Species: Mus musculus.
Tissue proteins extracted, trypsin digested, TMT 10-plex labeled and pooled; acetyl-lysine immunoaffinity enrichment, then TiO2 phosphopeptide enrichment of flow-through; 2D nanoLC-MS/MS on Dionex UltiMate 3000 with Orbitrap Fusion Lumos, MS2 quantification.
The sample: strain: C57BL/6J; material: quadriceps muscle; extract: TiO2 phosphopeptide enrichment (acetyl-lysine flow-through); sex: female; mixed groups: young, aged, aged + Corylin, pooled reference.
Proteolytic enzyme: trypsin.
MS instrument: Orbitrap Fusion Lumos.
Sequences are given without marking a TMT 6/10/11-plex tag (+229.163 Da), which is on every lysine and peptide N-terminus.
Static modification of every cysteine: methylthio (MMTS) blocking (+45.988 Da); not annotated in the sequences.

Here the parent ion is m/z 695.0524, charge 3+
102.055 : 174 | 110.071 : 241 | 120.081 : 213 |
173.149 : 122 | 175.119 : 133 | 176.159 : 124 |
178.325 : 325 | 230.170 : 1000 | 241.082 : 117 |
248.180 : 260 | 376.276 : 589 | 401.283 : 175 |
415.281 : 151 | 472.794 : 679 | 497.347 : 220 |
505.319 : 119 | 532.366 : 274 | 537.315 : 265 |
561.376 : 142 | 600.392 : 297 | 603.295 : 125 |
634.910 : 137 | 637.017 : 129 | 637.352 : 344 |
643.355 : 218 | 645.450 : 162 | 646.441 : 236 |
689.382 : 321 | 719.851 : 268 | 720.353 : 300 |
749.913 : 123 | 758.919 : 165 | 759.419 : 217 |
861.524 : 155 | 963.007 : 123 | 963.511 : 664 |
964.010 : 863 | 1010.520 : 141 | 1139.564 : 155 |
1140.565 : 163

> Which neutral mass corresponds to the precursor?
The neutral mass is 2082.135 Da, from (m/z − 1.00728) × 3.

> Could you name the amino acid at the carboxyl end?
R, arginine.

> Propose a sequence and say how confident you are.
KLEDECSELKR (high)

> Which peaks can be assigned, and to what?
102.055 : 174 [imm(E)] | 110.071 : 241 [n/a] | 120.081 : 213 [n/a] |
173.149 : 122 [n/a] | 175.119 : 133 [y1] | 176.159 : 124 [n/a] |
178.325 : 325 [n/a] | 230.170 : 1000 [intact tag] | 241.082 : 117 [n/a] |
248.180 : 260 [n/a] | 376.276 : 589 [n/a] | 401.283 : 175 [n/a] |
415.281 : 151 [b3^2+] | 472.794 : 679 [b4^2+] | 497.347 : 220 [n/a] |
505.319 : 119 [n/a] | 532.366 : 274 [n/a] | 537.315 : 265 [b5^2+] |
561.376 : 142 [n/a] | 600.392 : 297 [int. ELK] | 603.295 : 125 [b6-NH3^2+] |
634.910 : 137 [n/a] | 637.017 : 129 [n/a] | 637.352 : 344 [n/a] |
643.355 : 218 [n/a] | 645.450 : 162 [n/a] | 646.441 : 236 [n/a] |
689.382 : 321 [prec-NH3^3+] | 719.851 : 268 [b8^2+] | 720.353 : 300 [b8^2+ isotope] |
749.913 : 123 [n/a] | 758.919 : 165 [n/a] | 759.419 : 217 [n/a] |
861.524 : 155 [y5] | 963.007 : 123 [n/a] | 963.511 : 664 [n/a] |
964.010 : 863 [n/a] | 1010.520 : 141 [y6] | 1139.564 : 155 [y7] |
1140.565 : 163 [y7 isotope]

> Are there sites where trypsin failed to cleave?
2 altogether: after K1 and K10.

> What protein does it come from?
Myosin-7 (Myh7, Q91Z83), residues 942 to 952.

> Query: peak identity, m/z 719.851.
What appears at m/z 719.851 is b8^2+, namely the first 8 residues (KLEDECSE), charge 2+.

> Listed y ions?
y1, y5, y6 and y7.